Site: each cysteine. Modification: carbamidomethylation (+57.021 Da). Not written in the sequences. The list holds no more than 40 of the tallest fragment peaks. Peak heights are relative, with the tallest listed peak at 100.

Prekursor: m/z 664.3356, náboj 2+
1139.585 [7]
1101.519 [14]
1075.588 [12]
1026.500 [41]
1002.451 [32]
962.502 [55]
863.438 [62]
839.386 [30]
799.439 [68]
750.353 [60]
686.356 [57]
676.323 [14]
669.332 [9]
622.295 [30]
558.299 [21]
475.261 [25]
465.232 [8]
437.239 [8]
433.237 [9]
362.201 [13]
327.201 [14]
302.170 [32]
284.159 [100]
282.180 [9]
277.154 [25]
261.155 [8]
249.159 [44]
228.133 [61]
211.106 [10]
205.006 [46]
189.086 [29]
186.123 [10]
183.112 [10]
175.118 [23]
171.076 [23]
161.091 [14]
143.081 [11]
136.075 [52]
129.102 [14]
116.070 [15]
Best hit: STLYLQM[Oxidation]SNVR (confidence 99%)
Modified residues: oxidation on M7; Formula: C56H94N16O19S; Intensity explained: 71%; Backbone bonds with an ion: 7 of 10; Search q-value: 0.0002; Residues whose order the peaks leave open: S1-T2, S8-V10
Peak annotations: 136.075 Y immonium, 161.091 a2, 171.076 b2-H2O, 175.118 y1, 189.086 b2, 249.159 int(LY-CO), 277.154 int(LY), 284.159 b3-H2O, 302.170 b3, 437.239 a4, 465.232 b4, 475.261 y4, 558.299 y5-CH4SO, 622.295 y5, 686.356 y6-CH4SO, 750.353 y6, 799.439 y7-CH4SO, 863.438 y7, 962.502 y8-CH4SO, 1026.500 y8, 1075.588 y9-CH4SO, 1139.585 y9

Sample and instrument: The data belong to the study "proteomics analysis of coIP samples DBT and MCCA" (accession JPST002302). Sampled organism(s): Mus musculus. Experimental condition: treatment: anti-DBT antibody pull-down. Peptides were produced with trypsin as the protease. Acquisition: HCD on Q Exactive.